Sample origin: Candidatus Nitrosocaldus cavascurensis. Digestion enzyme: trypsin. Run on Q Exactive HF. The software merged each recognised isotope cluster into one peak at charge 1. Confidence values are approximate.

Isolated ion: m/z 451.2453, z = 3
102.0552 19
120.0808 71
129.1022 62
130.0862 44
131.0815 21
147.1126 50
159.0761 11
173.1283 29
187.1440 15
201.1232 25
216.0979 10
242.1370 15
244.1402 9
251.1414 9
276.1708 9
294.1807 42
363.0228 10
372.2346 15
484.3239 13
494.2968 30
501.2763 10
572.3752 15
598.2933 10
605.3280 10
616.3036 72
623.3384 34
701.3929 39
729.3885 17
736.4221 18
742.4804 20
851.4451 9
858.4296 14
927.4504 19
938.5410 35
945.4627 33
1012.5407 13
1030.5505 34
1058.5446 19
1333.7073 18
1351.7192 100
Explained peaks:
102.0552: imm E
120.0808: imm F
129.1022: y1-H2O
130.0862: y1-NH3
147.1126: y1
173.1283: internal SL-CO
201.1232: internal SL
242.1370: b4-H2O 2+
244.1402: b2
251.1414: b4 2+
276.1708: y2-H2O
294.1807: y2
372.2346: b3
494.2968: y4
501.2763: b4
598.2933: b5-H2O
605.3280: y5-H2O
616.3036: b5
623.3384: y5
701.3929: a6
729.3885: b6
736.4221: y6
851.4451: y7
858.4296: b7
927.4504: b8-H2O
945.4627: b8
1030.5505: a9
1058.5446: b9
1351.7192: precursor
Best candidate: RSKEDLESLFK
Probability correct: 0.99
Other candidates: none in contention
PTMs: none
Formula: C59H98N16O20
Calculated mass: 1350.7143 Da
Precursor mass error: -0.2 ppm
Share of listed intensity explained: 83%
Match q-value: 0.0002
Organism: Candidatus Nitrosocaldus
Precursor neutral mass: 1350.714 Da
Order not shown by the fragments: R1-S2